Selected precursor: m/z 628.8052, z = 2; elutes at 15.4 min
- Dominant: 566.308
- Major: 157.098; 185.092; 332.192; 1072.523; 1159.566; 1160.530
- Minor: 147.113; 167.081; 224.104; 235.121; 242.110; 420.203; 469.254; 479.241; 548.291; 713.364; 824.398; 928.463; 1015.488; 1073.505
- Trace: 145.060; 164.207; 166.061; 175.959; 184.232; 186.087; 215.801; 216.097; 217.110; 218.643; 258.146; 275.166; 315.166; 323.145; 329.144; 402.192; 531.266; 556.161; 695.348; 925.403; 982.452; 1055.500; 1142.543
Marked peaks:
  147.113 y(1)+
  275.166 y(2)+
  332.192 y(3)+
  469.254 y(4)+
  566.308 y(5)+
  713.364 y(6)+
  928.463 y(8)+
  1015.488 y(9)+
  1072.523 y(10)+
  1159.566 y(11)+
  185.092 b(2)+
  242.110 b(3)+
  329.144 b(4)+
  925.403 b(9)+
  982.452 b(10)+
  258.146 y(2)-NH3+
  315.166 y(3)-NH3+
  824.398 y(7)-NH3+
  1055.500 y(10)-NH3+
  1142.543 y(11)-NH3+
  167.081 b(2)-H2O+
  224.104 b(3)-H2O+
  157.098 a(2)+
  145.060 SG internal
  186.087 GQ internal
  216.097 SQ internal
  235.121 PH internal
  323.145 HGQ internal
Leading candidate: PSGSSQFPHGQK
Estimated probability: 0.99
Modified residues: none
Elemental formula: C54H81N17O18
Monoisotopic mass: 1255.5945 Da
Share of listed intensity explained: 76%
Bonds covered: 10 of 11
Source protein: Semenogelin-2 (SEMG2, Q02383)
Species: Homo sapiens
Precursor neutral mass: 1255.596 Da

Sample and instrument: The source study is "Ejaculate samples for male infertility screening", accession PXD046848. The sample derives from Homo sapiens. Sample details: material: whole ejaculate; clinical group: healthy normozoospermic fertile. Proteins were cut into peptides with trypsin. The mass spectrometer was Q Exactive HF.